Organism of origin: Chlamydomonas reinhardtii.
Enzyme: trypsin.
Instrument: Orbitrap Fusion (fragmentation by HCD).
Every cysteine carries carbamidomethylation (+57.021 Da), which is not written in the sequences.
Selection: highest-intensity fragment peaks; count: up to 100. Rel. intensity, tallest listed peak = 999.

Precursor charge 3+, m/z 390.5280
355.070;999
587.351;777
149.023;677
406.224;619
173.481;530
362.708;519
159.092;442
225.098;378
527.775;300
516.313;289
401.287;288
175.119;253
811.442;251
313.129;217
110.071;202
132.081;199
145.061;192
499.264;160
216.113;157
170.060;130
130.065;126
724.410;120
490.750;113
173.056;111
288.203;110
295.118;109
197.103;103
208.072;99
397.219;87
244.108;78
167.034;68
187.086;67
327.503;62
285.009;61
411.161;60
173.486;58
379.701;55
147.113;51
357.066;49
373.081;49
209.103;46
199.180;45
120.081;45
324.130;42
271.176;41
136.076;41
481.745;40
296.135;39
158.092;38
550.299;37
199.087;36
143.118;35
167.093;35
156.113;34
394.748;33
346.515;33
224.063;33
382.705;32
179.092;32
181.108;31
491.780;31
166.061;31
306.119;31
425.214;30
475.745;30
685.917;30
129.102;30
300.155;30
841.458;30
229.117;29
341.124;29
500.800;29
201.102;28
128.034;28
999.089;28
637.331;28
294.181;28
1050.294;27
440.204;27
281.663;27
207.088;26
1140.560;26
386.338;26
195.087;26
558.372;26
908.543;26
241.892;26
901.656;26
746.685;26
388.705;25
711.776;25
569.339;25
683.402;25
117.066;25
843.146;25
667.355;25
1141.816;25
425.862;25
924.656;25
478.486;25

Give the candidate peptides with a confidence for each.
DGCIHEVALR (99%)

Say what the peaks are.
175.119 y1
288.203 y2
587.351 y5
294.181 y5++
724.410 y6
362.708 y6++
499.264 y8++
527.775 y9++
173.056 b2
158.092 y1-NH3
271.176 y2-NH3
569.339 y5-H2O
490.750 y8-NH3++
145.061 a2
300.155 int(EVA)
110.071 H immonium